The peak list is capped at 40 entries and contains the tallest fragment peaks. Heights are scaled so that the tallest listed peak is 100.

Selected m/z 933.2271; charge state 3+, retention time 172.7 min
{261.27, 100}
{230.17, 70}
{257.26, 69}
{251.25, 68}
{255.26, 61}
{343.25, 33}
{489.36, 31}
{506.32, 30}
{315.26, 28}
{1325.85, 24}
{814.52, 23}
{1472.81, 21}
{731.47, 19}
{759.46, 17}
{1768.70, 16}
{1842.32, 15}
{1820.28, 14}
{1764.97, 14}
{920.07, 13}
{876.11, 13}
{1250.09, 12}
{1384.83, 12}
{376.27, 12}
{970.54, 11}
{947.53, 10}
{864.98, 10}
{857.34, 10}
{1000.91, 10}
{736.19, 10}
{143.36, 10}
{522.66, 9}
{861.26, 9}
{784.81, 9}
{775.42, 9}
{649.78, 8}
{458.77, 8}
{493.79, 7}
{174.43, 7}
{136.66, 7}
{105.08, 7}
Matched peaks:
- y1, 376.27
- y2, 489.36
- y5, 814.52
- y8, 1325.85
- b1, 343.25
- b2, 506.32
- b5, 759.46
- b7, 947.53
- b12, 1472.81
- a1, 315.26
- a5, 731.47
- whole tag, 230.17
Suggested sequence: [TMT6plex]-IYPGVTSPISLDGPK[TMT6plex]PLDIK[TMT6plex]
Match confidence: probable
Formula: C122[13C]12H220N25[15N]3O35 | Monoisotopic mass: 2796.6610 Da | Backbone bonds with an ion: 8 of 19 | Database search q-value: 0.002 | Order taken from the database: P3-V5, T6-S7, P8-D12, G13-K15, P16-D18

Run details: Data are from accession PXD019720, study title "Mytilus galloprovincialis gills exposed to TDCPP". The biological material was derived from Mytilus galloprovincialis. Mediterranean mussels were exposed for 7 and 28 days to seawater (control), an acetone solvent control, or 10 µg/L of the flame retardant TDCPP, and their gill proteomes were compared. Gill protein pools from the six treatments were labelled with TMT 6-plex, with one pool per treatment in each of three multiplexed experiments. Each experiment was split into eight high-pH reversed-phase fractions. Sample details: run type: fraction series; material: gills; mixed conditions: control, solvent control (acetone) and TDCPP 10 µg/L at 7 and 28 days; extract: high pH reversed-phase peptide fraction; fraction: fraction 7. The peptides come from proteins digested with trypsin. Tandem mass spectra were obtained on LTQ Orbitrap Elite.